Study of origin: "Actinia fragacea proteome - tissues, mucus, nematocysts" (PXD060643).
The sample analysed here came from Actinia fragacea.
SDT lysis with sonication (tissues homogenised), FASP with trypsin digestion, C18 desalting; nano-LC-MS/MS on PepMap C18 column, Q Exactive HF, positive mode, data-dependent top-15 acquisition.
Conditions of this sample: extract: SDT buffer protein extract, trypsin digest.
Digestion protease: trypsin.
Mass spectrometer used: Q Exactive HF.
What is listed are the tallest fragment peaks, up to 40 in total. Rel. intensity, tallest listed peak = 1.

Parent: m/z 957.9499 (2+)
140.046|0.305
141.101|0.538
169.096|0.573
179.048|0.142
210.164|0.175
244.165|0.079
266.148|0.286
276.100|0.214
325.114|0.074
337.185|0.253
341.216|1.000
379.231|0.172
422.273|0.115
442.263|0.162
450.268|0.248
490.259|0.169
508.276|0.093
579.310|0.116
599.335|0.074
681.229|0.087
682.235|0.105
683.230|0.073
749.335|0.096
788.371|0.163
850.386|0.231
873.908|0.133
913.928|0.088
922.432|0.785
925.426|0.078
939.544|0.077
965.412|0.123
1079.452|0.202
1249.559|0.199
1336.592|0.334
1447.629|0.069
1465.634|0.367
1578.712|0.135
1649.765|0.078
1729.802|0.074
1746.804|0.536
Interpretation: APPAIESGLNDTSGDSQQK
Confidence: 90%
Modified residues: none
Chemical formula: C78H127N23O33
Matched intensity: 66%
Bonds covered: 12 of 18
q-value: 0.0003
Residues the ladder does not order: G8-L9, S13-D15, S16-K19
Fragment assignments:
140.046|0.305 [?]
141.101|0.538 [a2]
169.096|0.573 [b2]
179.048|0.142 [?]
210.164|0.175 [?]
244.165|0.079 [?]
266.148|0.286 [b3]
276.100|0.214 [?]
325.114|0.074 [?]
337.185|0.253 [b4]
341.216|1.000 [?]
379.231|0.172 [internal PPAI]
422.273|0.115 [a5]
442.263|0.162 [?]
450.268|0.248 [b5]
490.259|0.169 [y4]
508.276|0.093 [internal PPAIE]
579.310|0.116 [b6]
599.335|0.074 [?]
681.229|0.087 [?]
682.235|0.105 [?]
683.230|0.073 [?]
749.335|0.096 [y7]
788.371|0.163 [?]
850.386|0.231 [y8]
873.908|0.133 [y17 2+]
913.928|0.088 [?]
922.432|0.785 [y18 2+]
925.426|0.078 [?]
939.544|0.077 [?]
965.412|0.123 [y9]
1079.452|0.202 [y10]
1249.559|0.199 [y12]
1336.592|0.334 [y13]
1447.629|0.069 [y14-H2O]
1465.634|0.367 [y14]
1578.712|0.135 [y15]
1649.765|0.078 [y16]
1729.802|0.074 [?]
1746.804|0.536 [y17]